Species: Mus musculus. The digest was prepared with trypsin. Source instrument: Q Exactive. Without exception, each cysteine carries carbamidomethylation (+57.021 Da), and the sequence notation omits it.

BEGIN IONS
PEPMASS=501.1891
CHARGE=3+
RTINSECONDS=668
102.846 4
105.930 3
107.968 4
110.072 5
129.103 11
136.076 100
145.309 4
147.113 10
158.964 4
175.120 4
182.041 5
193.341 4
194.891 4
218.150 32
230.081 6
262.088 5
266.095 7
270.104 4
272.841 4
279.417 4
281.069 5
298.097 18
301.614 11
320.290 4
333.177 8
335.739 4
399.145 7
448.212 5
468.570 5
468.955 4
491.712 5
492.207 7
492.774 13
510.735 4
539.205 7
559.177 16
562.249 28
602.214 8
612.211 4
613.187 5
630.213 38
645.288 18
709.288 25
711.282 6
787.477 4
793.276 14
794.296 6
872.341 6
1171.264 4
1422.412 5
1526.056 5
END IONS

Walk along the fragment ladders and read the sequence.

Precursor at m/z 501.1891 and 3+, hence neutral mass 1500.545 Da.

y series, read from the C-terminus, starting from water plus a proton (19.018):
y1 147.113: +128.095 = K
y2 218.150: +71.037 = A
y3 333.177: +115.027 = D
y5 562.249: +229.072 = perhaps D + N (order unknown)
y6 709.288: +147.039 = M(+15.99)
y7 872.341: +163.053 = Y
Spacing between the final y ion and MH+: 629.21 = residues not identified by this step

From the N-terminus, the b series, with one proton (1.007) as its origin:
b2 298.097: +297.090 = perhaps C(+57.02) + H (order unknown)
b3 399.145: +101.048 = T
b4 559.177: +160.032 = C(+57.02)
b5 630.213: +71.036 = A
b6 793.276: +163.063 = Y

Combined: {297.090}TCAYM(ox){229.072}DAK. These steps give only the mass of each gap.

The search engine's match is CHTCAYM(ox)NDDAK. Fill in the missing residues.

Gap 297.090 -> C(cam)H (297.090)
Gap 229.072 -> ND (229.070)
Calculated mass 1500.543 Da; observed 1500.545 Da.

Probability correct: 99%
Matched peaks:
136.076 → imm(Y)
630.213 → b5
218.150 → y2
562.249 → y5
709.288 → y6
298.097 → b2
645.288 → y6-64
559.177 → b4
793.276 → b6
129.103 → y1-18
147.113 → y1
333.177 → y3
602.214 → a5
399.145 → b3
872.341 → y7
262.088 → int. TC
110.072 → imm(H)
270.104 → a2